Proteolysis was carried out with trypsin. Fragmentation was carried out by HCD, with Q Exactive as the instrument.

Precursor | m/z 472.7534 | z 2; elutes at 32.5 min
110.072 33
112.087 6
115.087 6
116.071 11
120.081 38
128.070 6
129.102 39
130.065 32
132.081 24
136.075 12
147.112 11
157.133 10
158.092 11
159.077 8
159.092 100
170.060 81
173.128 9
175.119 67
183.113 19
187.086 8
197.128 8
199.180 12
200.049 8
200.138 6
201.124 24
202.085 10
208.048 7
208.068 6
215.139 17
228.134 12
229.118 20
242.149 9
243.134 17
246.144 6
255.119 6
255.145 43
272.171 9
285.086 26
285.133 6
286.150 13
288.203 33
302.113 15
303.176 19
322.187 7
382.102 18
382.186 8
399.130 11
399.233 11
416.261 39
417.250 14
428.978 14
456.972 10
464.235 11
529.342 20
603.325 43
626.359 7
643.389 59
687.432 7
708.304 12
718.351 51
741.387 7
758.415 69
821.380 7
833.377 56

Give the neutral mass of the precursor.
That works out to 943.492 Da: (m/z − 1.00728) × 2.

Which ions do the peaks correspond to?
immonium R-NH3	112.087
y1-NH3	158.092
immonium W	159.092
y1	175.119
y2-NH3	286.150
b2	302.113
y2	303.176
b3-NH3	399.130
y3-NH3	399.233
y3	416.261
parent-NH3++	464.235
y4	529.342
y5-NH3	626.359
y5	643.389
y6-NH3	741.387
y6	758.415

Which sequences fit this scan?
1. WDNILQR: 0.99